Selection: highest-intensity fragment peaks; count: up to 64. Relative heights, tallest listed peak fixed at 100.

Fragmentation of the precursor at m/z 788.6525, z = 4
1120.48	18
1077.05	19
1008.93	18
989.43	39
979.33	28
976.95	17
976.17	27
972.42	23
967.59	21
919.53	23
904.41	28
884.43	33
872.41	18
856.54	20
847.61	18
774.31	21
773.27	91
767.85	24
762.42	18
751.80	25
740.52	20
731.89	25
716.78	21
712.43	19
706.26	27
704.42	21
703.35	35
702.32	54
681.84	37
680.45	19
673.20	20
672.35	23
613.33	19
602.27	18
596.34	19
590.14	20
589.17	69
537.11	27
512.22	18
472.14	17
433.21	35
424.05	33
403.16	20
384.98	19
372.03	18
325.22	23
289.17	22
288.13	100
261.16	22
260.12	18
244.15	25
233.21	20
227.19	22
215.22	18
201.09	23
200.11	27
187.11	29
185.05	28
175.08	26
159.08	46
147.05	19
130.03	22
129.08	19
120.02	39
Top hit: ITSMLWGPLDETIITGHDNGNIAIWDIR
ID confidence: confident
Chemical formula: C141H219N37O43S
Calculated mass: 3150.5808 Da
Intensity explained: 33%
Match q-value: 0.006
Taxon: Drosophila melanogaster
Order not shown by the fragments: I1-T2, S3-M4, L5-T12, I13-I22
Marked peaks:
y2	288.13
y6	773.27
y4	589.17
y5	702.32
immonium W	159.08
b4	433.21
a2	187.11
y16++	904.41
y1	175.08
y6 13C	774.31
y3	403.16
y4 13C	590.14
y12++ or y19-H2O+++	712.43
b2	215.22

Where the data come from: Species in the dataset: Drosophila melanogaster and Homo sapiens. The study identifies INTS13 germline variants in families with an oral-facial-digital ciliopathy and tests how they affect Integrator complex assembly. These runs are affinity pull-downs from nuclear extracts of S2 cells expressing tagged wild-type INTS13, the two patient-derived INTS13 variants, or INTS15, compared with control pull-downs, to identify co-purifying Integrator subunits. Recorded for this sample: strain: S2. Proteins were subjected to digestion with trypsin. Instrument of acquisition: Orbitrap Fusion. Fragments were measured at unit resolution, so match them within 0.5 m/z.